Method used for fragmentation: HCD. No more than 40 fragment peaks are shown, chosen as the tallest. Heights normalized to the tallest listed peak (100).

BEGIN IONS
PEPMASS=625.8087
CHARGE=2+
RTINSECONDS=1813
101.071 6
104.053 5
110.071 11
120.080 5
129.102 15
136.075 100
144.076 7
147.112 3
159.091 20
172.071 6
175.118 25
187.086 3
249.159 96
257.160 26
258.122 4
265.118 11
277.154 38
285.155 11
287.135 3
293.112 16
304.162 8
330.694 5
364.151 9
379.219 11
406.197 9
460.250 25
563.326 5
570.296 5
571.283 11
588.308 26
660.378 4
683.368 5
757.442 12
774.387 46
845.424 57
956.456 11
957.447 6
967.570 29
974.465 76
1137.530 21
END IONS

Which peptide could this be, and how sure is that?
1. IYEAWQGVER | 99%

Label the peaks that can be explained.
- imm. Q, 101.071
- imm. Y, 136.075
- imm. W, 159.091
- y1, 175.118
- a2, 249.159
- int. AW, 258.122
- int. YE-28, 265.118
- b2, 277.154
- int. QGV, 285.155
- y2-17, 287.135
- int. YE, 293.112
- y2, 304.162
- int. YEA, 364.151
- b3, 406.197
- y4, 460.250
- y5-18, 570.296
- y5-17, 571.283
- y5, 588.308
- y6, 774.387
- y7, 845.424
- y8-18, 956.456
- y8-17, 957.447
- y8, 974.465
- y9, 1137.530

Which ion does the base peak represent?
That's imm. Y at m/z 136.075, in other words the immonium ion of tyrosine.

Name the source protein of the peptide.
Mapk-regulated corepressor-interacting protein 1 (MCRIP1, C9JLW8), residues 40 to 49.

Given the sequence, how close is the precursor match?
A theoretical m/z of 625.8118 puts the error at -5.0 ppm.

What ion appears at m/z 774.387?
Ion y6 is the peak at m/z 774.387: the last 6 residues (WQGVER), charge 1+.